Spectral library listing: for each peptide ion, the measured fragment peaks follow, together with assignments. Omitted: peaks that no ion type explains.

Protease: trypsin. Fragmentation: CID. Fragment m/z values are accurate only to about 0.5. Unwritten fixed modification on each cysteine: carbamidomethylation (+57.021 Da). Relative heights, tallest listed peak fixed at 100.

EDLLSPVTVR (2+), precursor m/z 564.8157
245.1,5 [b2] 340.2,10 [b3-H2O]
358.3,13 [b3 or y3-NH3] 375.3,9 [y3]
471.3,12 [b4] 474.4,3 [y4]
571.4,85 [y5] 572.4,7 [y5 isotope]
658.5,100 [y6] 659.5,11 [y6 isotope]
753.5,9 [y7-H2O] 771.5,22 [y7]
884.6,6 [y8]
Assignment confidence: almost certain, 99%

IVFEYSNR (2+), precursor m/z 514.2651
185.2,13 [a2] 213.2,17 [b2]
358.3,6 [y3-H2O] 360.3,6 [b3]
376.3,9 [y3] 521.3,16 [y4-H2O]
522.3,18 [y4-NH3] 523.3,4 [y4-NH3 isotope]
539.3,33 [y4] 540.3,4 [y4 isotope]
650.3,2 [y5-H2O] 651.4,4 [y5-NH3]
652.4,3 [b5] 668.4,16 [y5]
669.4,2 [y5 isotope] 815.4,100 [y6]
816.4,15 [y6 isotope] 914.5,4 [y7]
Assignment confidence: almost certain, 99%

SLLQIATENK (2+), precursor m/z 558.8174
173.1,14 [a2] 201.0,21 [b2]
261.2,24 [y2] 314.3,24 [b3]
372.3,12 [y3-H2O] 390.3,13 [y3]
424.3,14 [b4-H2O] 425.3,15 [b4-NH3]
474.3,9 [y4-NH3] 562.2,22 [y5]
626.4,36 [b6] 657.4,8 [y6-H2O]
675.4,100 [y6] 676.4,21 [y6 isotope]
727.4,12 [b7] 786.4,11 [y7-NH3]
803.5,61 [y7] 804.4,16 [y7 isotope]
838.5,8 [b8-H2O] 856.5,8 [b8]
916.6,43 [y8] 917.6,14 [y8 isotope]
Assignment confidence: almost certain, 99%